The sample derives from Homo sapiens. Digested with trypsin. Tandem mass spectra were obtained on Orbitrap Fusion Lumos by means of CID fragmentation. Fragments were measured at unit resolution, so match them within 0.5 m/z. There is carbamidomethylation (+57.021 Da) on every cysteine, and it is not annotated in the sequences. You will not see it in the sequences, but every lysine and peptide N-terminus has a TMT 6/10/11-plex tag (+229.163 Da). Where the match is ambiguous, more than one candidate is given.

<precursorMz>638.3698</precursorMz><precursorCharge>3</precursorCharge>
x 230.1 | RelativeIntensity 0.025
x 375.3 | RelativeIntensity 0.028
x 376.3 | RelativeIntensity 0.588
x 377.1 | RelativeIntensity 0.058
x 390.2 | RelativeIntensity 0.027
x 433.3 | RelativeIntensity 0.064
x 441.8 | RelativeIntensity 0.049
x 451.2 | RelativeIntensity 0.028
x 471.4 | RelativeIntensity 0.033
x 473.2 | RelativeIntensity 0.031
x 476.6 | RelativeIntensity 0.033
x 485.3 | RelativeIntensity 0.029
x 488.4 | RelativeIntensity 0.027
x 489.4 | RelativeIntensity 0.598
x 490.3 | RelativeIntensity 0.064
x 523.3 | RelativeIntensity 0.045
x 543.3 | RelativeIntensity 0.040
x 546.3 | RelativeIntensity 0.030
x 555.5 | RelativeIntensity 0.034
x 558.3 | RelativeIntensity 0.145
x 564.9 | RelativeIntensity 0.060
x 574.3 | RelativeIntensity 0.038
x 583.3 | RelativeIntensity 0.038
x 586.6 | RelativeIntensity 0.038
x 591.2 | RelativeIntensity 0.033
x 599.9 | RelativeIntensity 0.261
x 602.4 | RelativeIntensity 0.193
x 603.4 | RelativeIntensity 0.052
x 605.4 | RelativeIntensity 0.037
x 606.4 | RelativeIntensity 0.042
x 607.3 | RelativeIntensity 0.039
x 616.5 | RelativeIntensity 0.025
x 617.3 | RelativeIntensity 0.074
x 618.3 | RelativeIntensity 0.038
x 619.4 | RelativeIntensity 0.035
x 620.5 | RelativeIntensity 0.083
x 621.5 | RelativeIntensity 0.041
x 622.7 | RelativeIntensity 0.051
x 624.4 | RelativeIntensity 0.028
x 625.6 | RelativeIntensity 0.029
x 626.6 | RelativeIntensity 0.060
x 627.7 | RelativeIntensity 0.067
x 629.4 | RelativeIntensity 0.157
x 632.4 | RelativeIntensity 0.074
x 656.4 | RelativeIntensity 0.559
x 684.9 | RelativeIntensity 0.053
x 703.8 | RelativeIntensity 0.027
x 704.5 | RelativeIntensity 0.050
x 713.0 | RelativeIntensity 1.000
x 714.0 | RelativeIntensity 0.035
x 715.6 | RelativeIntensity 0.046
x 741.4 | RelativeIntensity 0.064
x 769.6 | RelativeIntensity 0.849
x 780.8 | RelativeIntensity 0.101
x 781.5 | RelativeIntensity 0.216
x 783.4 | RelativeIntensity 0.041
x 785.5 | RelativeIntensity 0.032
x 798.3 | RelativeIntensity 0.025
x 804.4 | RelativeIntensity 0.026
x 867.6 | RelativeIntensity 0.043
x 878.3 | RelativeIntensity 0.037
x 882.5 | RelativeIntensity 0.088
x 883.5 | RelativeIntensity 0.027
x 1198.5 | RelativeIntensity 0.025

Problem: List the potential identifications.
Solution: CPAPQVSNDLLLK
Assignment confidence: 0.99

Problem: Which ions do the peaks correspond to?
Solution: b11^2 at 713.0, b12^2 at 769.6, y2 at 489.4, y1 at 376.3, b10^2 at 656.4, b9^2 at 599.9, y3 at 602.4, b3 at 558.3, b6 at 882.5, y2 isotope at 490.3, y1 isotope at 377.1, y3 isotope at 603.4, b6^2 at 441.8, y4 at 715.6, b5 at 783.4, b7^2 at 485.3, b6 isotope at 883.5, b1 at 390.2, b9 at 1198.5

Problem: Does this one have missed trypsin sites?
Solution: No missed cleavages.